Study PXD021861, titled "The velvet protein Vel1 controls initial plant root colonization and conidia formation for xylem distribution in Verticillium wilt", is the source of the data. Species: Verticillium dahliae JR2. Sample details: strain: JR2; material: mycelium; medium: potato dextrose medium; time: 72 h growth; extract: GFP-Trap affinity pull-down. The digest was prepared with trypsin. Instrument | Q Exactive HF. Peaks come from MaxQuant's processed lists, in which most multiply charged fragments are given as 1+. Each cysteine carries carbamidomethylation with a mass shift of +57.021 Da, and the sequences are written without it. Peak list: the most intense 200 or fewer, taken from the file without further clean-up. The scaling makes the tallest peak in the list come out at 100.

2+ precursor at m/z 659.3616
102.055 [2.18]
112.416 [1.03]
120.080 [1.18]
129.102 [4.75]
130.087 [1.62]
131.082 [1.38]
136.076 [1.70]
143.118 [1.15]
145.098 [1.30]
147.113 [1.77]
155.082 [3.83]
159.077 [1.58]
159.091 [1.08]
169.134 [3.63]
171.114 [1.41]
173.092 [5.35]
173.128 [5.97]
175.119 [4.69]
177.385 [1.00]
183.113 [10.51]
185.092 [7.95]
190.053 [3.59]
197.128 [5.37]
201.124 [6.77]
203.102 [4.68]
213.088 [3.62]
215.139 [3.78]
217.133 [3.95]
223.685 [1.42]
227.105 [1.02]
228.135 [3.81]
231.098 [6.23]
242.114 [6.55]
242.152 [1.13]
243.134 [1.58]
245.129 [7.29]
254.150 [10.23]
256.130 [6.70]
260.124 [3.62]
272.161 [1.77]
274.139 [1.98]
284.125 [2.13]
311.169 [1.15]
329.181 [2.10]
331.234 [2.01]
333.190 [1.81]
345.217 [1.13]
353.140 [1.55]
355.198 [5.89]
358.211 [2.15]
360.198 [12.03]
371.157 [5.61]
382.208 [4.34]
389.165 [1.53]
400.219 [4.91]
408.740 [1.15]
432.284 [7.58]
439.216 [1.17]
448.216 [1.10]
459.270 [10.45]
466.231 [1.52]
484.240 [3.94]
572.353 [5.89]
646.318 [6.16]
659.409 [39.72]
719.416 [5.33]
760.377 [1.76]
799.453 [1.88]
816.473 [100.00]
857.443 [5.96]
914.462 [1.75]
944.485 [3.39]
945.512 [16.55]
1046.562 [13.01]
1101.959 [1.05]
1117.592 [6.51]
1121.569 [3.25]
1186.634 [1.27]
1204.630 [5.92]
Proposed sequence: LSATEPFIVGQR [very strong]
PTMs: none; Chemical formula: C59H96N16O18; Calculated mass: 1316.7089 Da; Precursor mass error: -0.2 ppm; Bonds covered: 10 of 11; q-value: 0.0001; Precursor neutral mass: 1316.709 Da
Fragment matches:
- E immonium, 102.06
- F immonium, 120.08
- SA-CO internal, 131.08
- AT-CO internal, 145.10
- AT-H2O internal, 155.08
- SA internal, 159.08
- AT internal, 173.09
- a_2, 173.13
- y_1, 175.12
- b_2-H2O, 183.11
- b_2, 201.12
- TE-CO internal, 203.10
- TE-H2O internal, 213.09
- PF-CO internal, 217.13
- EP internal, 227.11
- TE internal, 231.10
- SAT-H2O internal, 242.11
- PF internal, 245.13
- b_3-H2O, 254.15
- SAT internal, 260.12
- b_3, 272.16
- b_4-H2O, 355.20
- PFI internal, 358.21
- y_3, 360.20
- SATE internal, 389.17
- y_7++, 408.74
- y_4, 459.27
- b_5-H2O, 484.24
- y_5, 572.35
- y_6, 719.42
- y_7-NH3, 799.45
- y_7, 816.47
- y_8, 945.51
- y_9, 1046.56
- y_10, 1117.59
- y_11-H2O, 1186.63
- y_11, 1204.63